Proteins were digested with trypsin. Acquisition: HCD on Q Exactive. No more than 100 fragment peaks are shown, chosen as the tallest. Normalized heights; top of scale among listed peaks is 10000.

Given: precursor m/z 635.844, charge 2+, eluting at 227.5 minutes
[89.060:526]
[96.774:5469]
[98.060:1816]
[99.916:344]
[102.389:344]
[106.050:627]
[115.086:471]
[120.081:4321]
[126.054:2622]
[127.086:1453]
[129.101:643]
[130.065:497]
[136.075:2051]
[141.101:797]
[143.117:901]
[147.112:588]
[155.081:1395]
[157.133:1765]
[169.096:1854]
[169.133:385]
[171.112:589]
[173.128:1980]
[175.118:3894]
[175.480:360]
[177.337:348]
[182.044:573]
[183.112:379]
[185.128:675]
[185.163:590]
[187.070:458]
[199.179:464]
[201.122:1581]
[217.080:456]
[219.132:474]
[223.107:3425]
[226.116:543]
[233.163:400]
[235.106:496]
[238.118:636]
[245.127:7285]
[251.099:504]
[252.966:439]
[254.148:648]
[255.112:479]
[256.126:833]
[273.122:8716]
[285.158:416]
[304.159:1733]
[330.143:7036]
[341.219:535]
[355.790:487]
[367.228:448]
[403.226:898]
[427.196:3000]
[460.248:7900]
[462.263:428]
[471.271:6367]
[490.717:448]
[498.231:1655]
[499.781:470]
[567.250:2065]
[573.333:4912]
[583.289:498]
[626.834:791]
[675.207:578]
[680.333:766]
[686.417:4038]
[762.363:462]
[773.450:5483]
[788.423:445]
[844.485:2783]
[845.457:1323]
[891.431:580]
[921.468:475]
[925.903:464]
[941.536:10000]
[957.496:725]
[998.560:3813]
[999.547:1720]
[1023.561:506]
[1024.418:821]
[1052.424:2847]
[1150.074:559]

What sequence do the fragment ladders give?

The precursor's neutral mass is 1269.673 Da, given m/z 635.844 and charge 2+.

The y series goes from the C-terminus, and its starting value is water plus a proton (19.018):
y1 175.118: +156.100 = R
y2 304.159: +129.041 = E
y3 403.226: +99.067 = V
y4 460.248: +57.022 = G
y5 573.333: +113.085 = L/I
y6 686.417: +113.084 = L/I
y7 773.450: +87.033 = S
y8 844.485: +71.035 = A
y9 941.536: +97.051 = P
y10 998.560: +57.024 = G
The gap from the last y ion to the whole peptide (MH+) is 272.12, which corresponds to a gap that this step does not resolve

b ladder, read from the N-terminal end, beginning with a proton (1.007):
b1 126.054: +125.047 = P with the terminal +27.99
b2 273.122: +147.068 = F
b3 330.143: +57.021 = G
b4 427.196: +97.053 = P
b5 498.231: +71.035 = A

Record: peptide [Formyl]-PFGPASLLGVER, matched; mass 1269.672 Da, calculated. The ladders do not distinguish L from I.

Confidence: fairly confident
Explained peaks:
- 941.536: y9
- 273.122: b2
- 460.248: y4
- 245.127: a2
- 330.143: b3
- 471.271: y9^2
- 773.450: y7
- 573.333: y5
- 120.081: imm(F)
- 686.417: y6
- 175.118: y1
- 998.560: y10
- 427.196: b4
- 844.485: y8
- 126.054: b1
- 567.250: b6-18
- 173.128: SL-28 internal
- 169.096: PA internal
- 98.060: a1
- 304.159: y2
- 498.231: b5
- 201.122: SL internal
- 127.086: GP-28 internal
- 155.081: GP internal
- 143.117: LG-28 internal
- 403.226: y3
- 256.126: PAS internal
- 141.101: PA-28 internal
- 626.834: precursor-18^2
- 680.333: b7-18
- 238.118: PAS-18 internal
- 171.112: LG internal
- 226.116: GPA internal
- 255.112: b2-18
- 499.781: y10^2
- 462.263: y9-18^2
- 183.112: SL-18 internal